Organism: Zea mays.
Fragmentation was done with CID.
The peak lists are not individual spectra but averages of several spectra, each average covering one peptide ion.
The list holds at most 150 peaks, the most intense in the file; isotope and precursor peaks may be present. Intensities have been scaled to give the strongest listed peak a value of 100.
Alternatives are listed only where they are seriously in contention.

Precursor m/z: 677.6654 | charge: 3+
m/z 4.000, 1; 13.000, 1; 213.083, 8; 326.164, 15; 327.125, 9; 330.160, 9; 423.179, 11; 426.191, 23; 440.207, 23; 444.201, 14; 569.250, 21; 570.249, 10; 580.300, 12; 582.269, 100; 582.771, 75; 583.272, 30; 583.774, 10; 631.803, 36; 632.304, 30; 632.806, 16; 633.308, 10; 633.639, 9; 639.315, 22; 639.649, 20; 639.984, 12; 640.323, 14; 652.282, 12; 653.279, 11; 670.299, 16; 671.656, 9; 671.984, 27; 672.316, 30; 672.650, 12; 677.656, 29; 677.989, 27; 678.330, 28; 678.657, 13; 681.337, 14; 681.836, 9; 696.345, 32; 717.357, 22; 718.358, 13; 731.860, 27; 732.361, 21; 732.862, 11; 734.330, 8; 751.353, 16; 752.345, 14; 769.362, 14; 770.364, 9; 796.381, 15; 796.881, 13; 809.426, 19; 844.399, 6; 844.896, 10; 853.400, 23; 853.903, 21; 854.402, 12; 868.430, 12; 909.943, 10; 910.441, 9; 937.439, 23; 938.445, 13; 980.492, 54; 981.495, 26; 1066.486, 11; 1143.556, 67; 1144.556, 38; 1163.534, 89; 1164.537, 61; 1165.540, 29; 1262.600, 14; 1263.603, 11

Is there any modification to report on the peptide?
The answer is no.

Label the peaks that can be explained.
213.083 = b2, 326.164 = b3, 330.160 = int. ETV, 423.179 = b4-NH3, 440.207 = b4, 444.201 = int. NETV, 569.250 = b5, 570.249 = b5 iso1, 580.300 = y4, 582.269 = y9²⁺, 582.771 = y9²⁺ iso1, 583.272 = y9²⁺ iso2, 583.774 = y9²⁺ iso3, 631.803 = y10²⁺, 632.304 = y10²⁺ iso1, 632.806 = y10²⁺ iso2, 633.308 = y10²⁺ iso3, 639.315 = y16³⁺, 639.649 = y16³⁺ iso1, 639.984 = y16³⁺ iso2, 640.323 = y16³⁺ iso3, 652.282 = b6-H2O, 670.299 = b6, 671.656 = prec-H2O³⁺, 671.984 = prec-NH3³⁺, 672.316 = prec-NH3³⁺ iso1, 672.650 = prec-NH3³⁺ iso2, 677.656 = prec³⁺, 677.989 = prec³⁺ iso1, 678.330 = prec³⁺ iso2, 678.657 = prec³⁺ iso3, 681.337 = y11²⁺, 681.836 = y11²⁺ iso1, 717.357 = y5, 718.358 = y5 iso1, 731.860 = y12²⁺, 732.361 = y12²⁺ iso1, 732.862 = y12²⁺ iso2, 751.353 = b7-H2O, 752.345 = b7-H2O iso1, 769.362 = b7, 770.364 = b7 iso1, 796.381 = y13²⁺, 796.881 = y13²⁺ iso1, 844.399 = y14-H2O²⁺, 844.896 = y14-NH3²⁺, 853.400 = y14²⁺, 853.903 = y14²⁺ iso1, 854.402 = y14²⁺ iso2, 868.430 = b8, 909.943 = y15²⁺, 910.441 = y15²⁺ iso1, 937.439 = y7, 938.445 = y7 iso1, 1066.486 = y8, 1163.534 = y9, 1164.537 = y9 iso1, 1165.540 = y9 iso2, 1262.600 = y10, 1263.603 = y10 iso1

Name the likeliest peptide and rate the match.
DPLNETVVPEGYHEYLR 99%